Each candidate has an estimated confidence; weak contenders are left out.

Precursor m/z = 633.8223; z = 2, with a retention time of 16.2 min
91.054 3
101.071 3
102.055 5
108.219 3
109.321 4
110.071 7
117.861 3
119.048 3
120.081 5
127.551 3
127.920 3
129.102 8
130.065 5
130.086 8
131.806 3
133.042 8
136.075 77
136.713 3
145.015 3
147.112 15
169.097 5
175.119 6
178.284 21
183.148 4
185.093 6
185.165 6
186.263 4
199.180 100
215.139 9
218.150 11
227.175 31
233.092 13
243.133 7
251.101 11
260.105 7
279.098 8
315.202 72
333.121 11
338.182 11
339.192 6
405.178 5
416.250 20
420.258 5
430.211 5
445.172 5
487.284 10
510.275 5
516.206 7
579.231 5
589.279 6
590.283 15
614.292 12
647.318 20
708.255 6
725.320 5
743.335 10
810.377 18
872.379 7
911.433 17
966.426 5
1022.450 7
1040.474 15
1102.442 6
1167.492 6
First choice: LLETYC[+57.0215]ATPAK
P(correct): 0.99
Modified residues: carbamidomethylation on C6
Monoisotopic mass: 1265.6326 Da
Explained intensity: 63%
Backbone bonds with an ion: 9 of 10
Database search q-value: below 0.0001
Taxon: Homo sapiens
Precursor neutral mass: 1265.630 Da
Assigned peaks:
mz,ion
147.112,y1
218.150,y2
315.202,y3
416.250,y4
487.284,y5
647.318,y6
810.377,y7
911.433,y8
1040.474,y9
227.175,b2
129.102,y1-H2O
130.086,y1-NH3
199.180,a2
169.097,int PA
215.139,int LE-CO
243.133,int LE
333.121,int C[+57.0215]AT
102.055,E immonium
133.042,C(cam) immonium
136.075,Y immonium

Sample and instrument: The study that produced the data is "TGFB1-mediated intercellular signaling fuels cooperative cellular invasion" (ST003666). organism=Homo sapiens. Conditioned media from leader and follower cultures; label-free LC-MS/MS proteomics on Orbitrap Fusion Lumos, searched against human UniProtKB/Swiss-Prot. The sample: material: conditioned medium; strain: leader subpopulation. Proteins were proteolysed with trypsin. Instrument and fragmentation method: Thermo Orbitrap Fusion Lumos Tribrid, HCD.